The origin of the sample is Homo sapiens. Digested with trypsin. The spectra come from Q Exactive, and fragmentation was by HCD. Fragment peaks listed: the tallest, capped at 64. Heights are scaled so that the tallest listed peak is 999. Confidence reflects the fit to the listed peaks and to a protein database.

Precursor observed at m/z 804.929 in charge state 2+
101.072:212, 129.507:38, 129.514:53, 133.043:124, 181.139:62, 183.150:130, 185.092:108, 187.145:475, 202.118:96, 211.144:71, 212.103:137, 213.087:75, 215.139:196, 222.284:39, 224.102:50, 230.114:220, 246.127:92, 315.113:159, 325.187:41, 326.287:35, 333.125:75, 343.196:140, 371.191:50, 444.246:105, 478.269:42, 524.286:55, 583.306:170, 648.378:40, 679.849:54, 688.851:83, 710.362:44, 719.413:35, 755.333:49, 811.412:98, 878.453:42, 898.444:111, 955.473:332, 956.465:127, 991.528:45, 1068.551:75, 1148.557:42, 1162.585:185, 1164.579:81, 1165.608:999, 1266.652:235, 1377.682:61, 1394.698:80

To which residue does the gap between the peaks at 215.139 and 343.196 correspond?
The interval measures 128.057 and matches glutamine (Q), residue mass 128.059.

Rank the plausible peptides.
TIQTPIGSTWNTQR(+6.02) (0.99)

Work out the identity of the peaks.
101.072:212 [Q immonium], 129.507:38 [?], 129.514:53 [?], 133.043:124 [?], 181.139:62 [y(1)], 183.150:130 [int PI-CO], 185.092:108 [?], 187.145:475 [a(2)], 202.118:96 [int QT-CO], 211.144:71 [int PI], 212.103:137 [int QT-H2O], 213.087:75 [?], 215.139:196 [b(2)], 222.284:39 [?], 224.102:50 [?], 230.114:220 [int QT], 246.127:92 [?], 315.113:159 [?], 325.187:41 [b(3)-H2O], 326.287:35 [?], 333.125:75 [?], 343.196:140 [b(3)], 371.191:50 [?], 444.246:105 [b(4)], 478.269:42 [?], 524.286:55 [y(4)], 583.306:170 [y(10)²⁺], 648.378:40 [?], 679.849:54 [?], 688.851:83 [y(12)-H2O²⁺], 710.362:44 [y(5)], 719.413:35 [?], 755.333:49 [?], 811.412:98 [y(6)], 878.453:42 [?], 898.444:111 [y(7)], 955.473:332 [y(8)], 956.465:127 [?], 991.528:45 [?], 1068.551:75 [y(9)], 1148.557:42 [?], 1162.585:185 [?], 1164.579:81 [?], 1165.608:999 [y(10)], 1266.652:235 [y(11)], 1377.682:61 [y(12)-NH3], 1394.698:80 [y(12)]

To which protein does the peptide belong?
U3 small nucleolar RNA-associated protein 14 homolog A (UTP14A, Q9BVJ6), residues 698 to 711; the same sequence is also encoded elsewhere (other genes: 1).

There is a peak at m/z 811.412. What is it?
The peak at m/z 811.412 is y(6): the last 6 residues (TWNTQR), charge 1+.

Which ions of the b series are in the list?
b2, b3 and b4.